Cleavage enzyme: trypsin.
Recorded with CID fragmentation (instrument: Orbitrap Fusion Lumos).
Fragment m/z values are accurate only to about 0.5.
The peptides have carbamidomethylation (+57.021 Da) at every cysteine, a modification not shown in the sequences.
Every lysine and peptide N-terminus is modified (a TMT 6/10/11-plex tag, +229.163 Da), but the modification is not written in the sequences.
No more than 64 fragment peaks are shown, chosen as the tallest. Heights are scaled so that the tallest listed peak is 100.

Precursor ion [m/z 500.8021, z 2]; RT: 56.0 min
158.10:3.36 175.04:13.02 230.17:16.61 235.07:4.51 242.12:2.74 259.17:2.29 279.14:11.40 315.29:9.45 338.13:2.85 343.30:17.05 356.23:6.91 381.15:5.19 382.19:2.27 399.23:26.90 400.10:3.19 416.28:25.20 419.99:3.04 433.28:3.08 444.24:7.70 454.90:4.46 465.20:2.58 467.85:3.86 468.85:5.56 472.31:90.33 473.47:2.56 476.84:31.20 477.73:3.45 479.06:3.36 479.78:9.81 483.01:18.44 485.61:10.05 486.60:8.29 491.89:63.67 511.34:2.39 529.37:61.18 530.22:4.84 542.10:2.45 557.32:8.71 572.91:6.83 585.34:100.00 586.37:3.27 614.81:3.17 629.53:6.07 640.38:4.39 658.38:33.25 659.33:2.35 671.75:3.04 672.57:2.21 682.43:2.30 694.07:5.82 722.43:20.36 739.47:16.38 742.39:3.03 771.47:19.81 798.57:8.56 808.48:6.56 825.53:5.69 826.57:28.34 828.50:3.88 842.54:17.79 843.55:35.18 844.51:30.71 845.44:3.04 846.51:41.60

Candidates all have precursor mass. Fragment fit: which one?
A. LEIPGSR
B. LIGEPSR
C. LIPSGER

Candidate A.

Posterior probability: 0.85
Could also be: LELPGSR (0.10)
Peak labels (first sequence): y1-NH3 (158.10), y1 (175.04), a1 (315.29), b1 (343.30), y4-NH3 (399.23), y4-NH3 iso1 (400.10), y4 (416.28), a2 (444.24), b2 (472.31), b2 iso1 (473.47), p-H2O 2+ (491.89), y5-H2O (511.34), y5 (529.37), y5 iso1 (530.22), a3 (557.32), b3 (585.34), b3 iso1 (586.37), y6-H2O (640.38), y6 (658.38), y6 iso1 (659.33), b4 (682.43), b5 (739.47), b6-H2O (808.48), b6 (826.57)